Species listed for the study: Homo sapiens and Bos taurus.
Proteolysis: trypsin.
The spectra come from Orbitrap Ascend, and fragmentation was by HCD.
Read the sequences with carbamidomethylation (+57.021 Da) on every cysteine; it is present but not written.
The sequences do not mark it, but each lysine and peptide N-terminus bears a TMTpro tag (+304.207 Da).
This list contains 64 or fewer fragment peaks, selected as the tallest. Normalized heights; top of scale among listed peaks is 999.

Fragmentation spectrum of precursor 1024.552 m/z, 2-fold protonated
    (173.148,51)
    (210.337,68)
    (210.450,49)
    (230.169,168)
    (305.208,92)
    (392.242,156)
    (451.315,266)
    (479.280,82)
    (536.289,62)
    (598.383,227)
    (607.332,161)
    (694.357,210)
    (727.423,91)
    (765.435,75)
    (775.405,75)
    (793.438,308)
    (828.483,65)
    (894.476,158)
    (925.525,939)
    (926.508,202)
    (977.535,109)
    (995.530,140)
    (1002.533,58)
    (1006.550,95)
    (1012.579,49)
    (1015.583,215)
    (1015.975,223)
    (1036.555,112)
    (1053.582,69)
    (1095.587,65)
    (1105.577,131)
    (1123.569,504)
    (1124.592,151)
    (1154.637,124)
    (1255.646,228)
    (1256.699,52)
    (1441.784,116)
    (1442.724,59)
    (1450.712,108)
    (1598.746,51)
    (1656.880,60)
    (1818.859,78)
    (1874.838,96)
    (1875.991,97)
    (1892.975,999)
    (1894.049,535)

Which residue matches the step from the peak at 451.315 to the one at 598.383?
gap=147.068; residue=phenylalanine (F); residue mass=147.068

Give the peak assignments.
y1 +K (451.315) | y2 +F (598.383) | y3 +E (727.423) | y4 +T (828.483) | y5 +P (925.525) | y6 +Q (1053.582) | y7 +T (1154.637) | y10 +SVT (1441.784) | y13 +SGA (1656.880) | b1 +S (392.242) | b2 +S (479.280) | b3 +G (536.289) | b4 +A (607.332) | b5 +S (694.357) | b6 +V (793.438) | b7 +T (894.476) | b8 +T (995.530) | b9 +Q (1123.569) | b12 +PTE (1450.712) | y6-NH3 (1036.555) | b8-H2O (977.535) | b9-H2O (1105.577) | a6 (765.435) | a9 (1095.587)

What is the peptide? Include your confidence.
SSGASVTTQPTEFK
Confidence: very strong

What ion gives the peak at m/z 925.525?
The ion y5 accounts for m/z 925.525: the last 5 residues (PTEFK), charge 1+.

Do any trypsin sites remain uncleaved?
No missed cleavages.